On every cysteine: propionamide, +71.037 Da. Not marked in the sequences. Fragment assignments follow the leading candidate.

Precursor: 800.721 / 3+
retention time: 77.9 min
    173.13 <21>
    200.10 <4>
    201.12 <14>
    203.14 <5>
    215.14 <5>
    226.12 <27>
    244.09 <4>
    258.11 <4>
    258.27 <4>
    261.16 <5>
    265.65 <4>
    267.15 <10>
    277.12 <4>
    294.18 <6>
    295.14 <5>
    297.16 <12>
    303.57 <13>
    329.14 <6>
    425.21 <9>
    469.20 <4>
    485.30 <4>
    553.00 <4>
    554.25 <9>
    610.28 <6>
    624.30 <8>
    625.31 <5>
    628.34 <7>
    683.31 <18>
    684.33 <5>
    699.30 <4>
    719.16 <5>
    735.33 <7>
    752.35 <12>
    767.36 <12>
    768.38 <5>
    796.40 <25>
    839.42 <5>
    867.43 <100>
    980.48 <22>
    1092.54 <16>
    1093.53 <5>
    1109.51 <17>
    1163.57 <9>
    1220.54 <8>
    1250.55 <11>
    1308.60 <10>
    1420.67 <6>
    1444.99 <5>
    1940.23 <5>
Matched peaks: y_2 +FK at 294.18; y_5 +SNE at 624.30; y_6 +Q at 752.35; y_8 +ID at 980.48; y_9 +E at 1109.51; y_11 +AQ at 1308.60; y_13²⁺ +PQ at 767.36; b_5 at 683.31; b_6 +L at 796.40; b_7 +A at 867.43; b_9 +PQ at 1092.54; b_10 +A at 1163.57; b_12 +QE at 1420.67; y_6-NH3 at 735.33; y_10-NH3 at 1220.54; y_10-H2O²⁺ at 610.28; b_7-H2O²⁺ at 425.21; a_2 at 261.16; internal-QA at 200.10; internal-PQ at 226.12; internal-DQ at 244.09; internal-QE at 258.11; internal-EF at 277.12; internal-APQ at 297.16; internal-AQE at 329.14
First choice: [Formyl]-FLQEHLAPQAQEIDQSNEFK, probability 30% / other, probability 70%
Neutral mass: 2399.141 Da

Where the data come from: Sample organism: Bos taurus. Experimental condition: strain: German Holstein; material: kidney cortex and medulla; medium: total mixed ration, 15% crude protein. Enzyme: trypsin. The instrument in this experiment was Q Exactive HF.